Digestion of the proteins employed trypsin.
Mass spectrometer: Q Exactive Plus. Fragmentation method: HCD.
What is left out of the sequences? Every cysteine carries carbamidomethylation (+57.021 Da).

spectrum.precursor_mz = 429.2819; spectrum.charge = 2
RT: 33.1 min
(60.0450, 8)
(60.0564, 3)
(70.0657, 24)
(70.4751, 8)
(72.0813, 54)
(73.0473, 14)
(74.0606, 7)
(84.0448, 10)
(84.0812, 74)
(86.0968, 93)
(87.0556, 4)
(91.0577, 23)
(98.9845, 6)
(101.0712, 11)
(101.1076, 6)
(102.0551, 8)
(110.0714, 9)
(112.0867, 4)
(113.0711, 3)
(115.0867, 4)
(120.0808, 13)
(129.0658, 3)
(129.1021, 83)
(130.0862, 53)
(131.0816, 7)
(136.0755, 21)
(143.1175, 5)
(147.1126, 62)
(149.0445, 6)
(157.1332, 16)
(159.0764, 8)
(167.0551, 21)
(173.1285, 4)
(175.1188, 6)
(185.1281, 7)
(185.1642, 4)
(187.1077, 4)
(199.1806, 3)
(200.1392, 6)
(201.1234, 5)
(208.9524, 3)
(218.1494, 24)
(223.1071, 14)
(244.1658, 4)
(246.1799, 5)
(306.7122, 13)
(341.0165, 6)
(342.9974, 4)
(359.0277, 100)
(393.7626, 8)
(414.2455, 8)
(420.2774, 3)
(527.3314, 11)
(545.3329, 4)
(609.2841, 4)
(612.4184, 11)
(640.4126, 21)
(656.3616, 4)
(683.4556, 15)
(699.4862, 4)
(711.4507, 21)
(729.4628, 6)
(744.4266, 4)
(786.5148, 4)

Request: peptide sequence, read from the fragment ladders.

The precursor is at m/z 429.2819, its charge is 2+, and its neutral mass is 856.549 Da.

For the y series, read from the C-terminus and start from water plus a proton (19.018):
y1 147.1126: +128.0948 = K
y2 218.1494: +71.0368 = A
y 699.4862: +481.3368 = an unread stretch
y 786.5148: +87.0286 = S
End of the y ladder to MH+: 71.04 = A

Stepping through the b ions from the N-terminus, beginning from a proton (1.007):
b2 159.0764: +158.0691 = a gap (could be A + S, or G + T, in either order)
b4 414.2455: +255.1691 = a gap (could be R + V, in either order)
b5 527.3314: +113.0859 = L/I
b6 640.4126: +113.0812 = L/I
b7 711.4507: +71.0381 = A
Between the last b ion and the whole peptide (MH+ - H2O): 128.10 = K

These steps get as far as AS<gap 255.1691>LLAK, leaving the gaps open. Mass does not tell L from I, so L stands for either.

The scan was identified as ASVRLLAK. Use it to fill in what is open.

The gap of 255.1691 is VR, calculated 255.170.
Whole peptide: calculated 856.549 Da, measured 856.549.

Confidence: near certain
Assignments:
60.05 → imm S
72.08 → imm V
84.08 → imm K-NH3
86.10 → imm L/I
101.11 → imm K
112.09 → imm R-NH3
129.10 → y1-H2O
130.09 → y1-NH3
131.08 → a2
147.11 → y1
159.08 → b2
200.14 → y2-H2O
201.12 → y2-NH3
218.15 → y2
393.76 → y7++
414.25 → b4
420.28 → precursor-H2O++
527.33 → b5
612.42 → a6
640.41 → b6
683.46 → a7
699.49 → y6
711.45 → b7
786.51 → y7